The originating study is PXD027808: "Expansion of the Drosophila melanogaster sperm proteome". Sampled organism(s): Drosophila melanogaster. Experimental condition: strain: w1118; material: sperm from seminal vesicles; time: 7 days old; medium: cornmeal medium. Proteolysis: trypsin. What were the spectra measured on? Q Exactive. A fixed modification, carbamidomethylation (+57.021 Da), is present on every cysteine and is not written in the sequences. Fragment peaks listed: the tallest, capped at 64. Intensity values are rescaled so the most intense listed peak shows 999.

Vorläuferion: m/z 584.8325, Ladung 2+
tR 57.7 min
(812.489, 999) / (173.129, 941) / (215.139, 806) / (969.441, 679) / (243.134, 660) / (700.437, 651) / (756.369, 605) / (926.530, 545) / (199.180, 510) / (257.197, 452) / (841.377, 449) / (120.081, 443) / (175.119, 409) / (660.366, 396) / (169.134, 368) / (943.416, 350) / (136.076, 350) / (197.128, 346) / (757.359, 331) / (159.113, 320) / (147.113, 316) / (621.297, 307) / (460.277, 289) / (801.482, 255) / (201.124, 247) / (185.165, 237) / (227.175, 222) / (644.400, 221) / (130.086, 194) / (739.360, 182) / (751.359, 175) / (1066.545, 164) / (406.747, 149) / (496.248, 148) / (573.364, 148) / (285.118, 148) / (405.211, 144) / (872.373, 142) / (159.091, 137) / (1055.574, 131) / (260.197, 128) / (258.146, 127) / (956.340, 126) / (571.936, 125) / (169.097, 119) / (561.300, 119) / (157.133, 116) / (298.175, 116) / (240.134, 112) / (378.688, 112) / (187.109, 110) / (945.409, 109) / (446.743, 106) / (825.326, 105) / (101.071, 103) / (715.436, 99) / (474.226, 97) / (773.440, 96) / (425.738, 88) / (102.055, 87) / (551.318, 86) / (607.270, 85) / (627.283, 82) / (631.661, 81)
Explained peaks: {"147.113": "y1+ +K", "260.197": "y2+ +L", "460.277": "y4+ +AE", "573.364": "y5+ +I", "644.400": "y6+ +A", "715.436": "y7+ +A", "812.489": "y8+ +P", "406.747": "y8++", "926.530": "y9+ +N", "1055.574": "y10+ +E", "243.134": "b2+ +IE", "130.086": "y1-NH3+", "215.139": "a2+", "240.134": "internal PAA", "102.055": "imm E"}
Best candidate: IENPAAIAELK [almost certain]
Molecular formula: C52H89N13O17
Calculated mass: 1167.6499 Da
Precursor mass error: +0.4 ppm
Backbone bonds with an ion: 9 of 10
Observed mass: 1167.650 Da
Order not fixed by the main ion series: A8-E9